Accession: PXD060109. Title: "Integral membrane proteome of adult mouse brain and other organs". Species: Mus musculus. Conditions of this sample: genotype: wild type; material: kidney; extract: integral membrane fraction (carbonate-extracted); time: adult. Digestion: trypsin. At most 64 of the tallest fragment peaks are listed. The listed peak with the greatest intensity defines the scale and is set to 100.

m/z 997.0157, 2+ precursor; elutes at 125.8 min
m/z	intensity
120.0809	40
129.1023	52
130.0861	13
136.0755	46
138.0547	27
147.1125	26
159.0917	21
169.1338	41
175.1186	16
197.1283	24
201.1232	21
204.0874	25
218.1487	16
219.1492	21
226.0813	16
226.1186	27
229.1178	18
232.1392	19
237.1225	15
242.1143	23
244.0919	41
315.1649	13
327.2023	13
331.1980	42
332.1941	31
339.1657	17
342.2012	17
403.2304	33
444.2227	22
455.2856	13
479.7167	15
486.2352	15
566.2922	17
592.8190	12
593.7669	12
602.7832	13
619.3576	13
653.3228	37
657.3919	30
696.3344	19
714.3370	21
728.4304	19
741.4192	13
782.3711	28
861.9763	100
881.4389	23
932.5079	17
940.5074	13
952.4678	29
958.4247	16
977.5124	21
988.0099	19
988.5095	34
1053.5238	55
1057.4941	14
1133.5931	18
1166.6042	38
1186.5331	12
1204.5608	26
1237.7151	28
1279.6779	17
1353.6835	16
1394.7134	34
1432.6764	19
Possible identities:
- ENLNKDLLTAVESYANAK | 99%
PTMs: none
Error: +0.2 ppm
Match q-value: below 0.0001
Organism: Mus musculus
Residues the ladder does not order: L3-K5
Assignments: 1053.5238 is y10, 129.1023 is y1-H2O, 136.0755 is imm Y, 244.0919 is b2, 1166.6042 is y11, 653.3228 is y6, 988.5095 is prec-NH3 2+, 1394.7134 is y13, 403.2304 is y4, 332.1941 is y3, 952.4678 is y9, 782.3711 is y7, 147.1125 is y1, 881.4389 is y8, 201.1232 is y2-NH3, 714.3370 is b6, 696.3344 is b6-H2O, 988.0099 is prec-H2O 2+, 229.1178 is internal DL, 342.2012 is internal DLL, 932.5079 is y17 2+, 1279.6779 is y12, 339.1657 is b3-H2O, 566.2922 is y5, 218.1487 is y2, 226.0813 is b2-H2O, 130.0861 is y1-NH3, 315.1649 is y3-NH3, 940.5074 is b8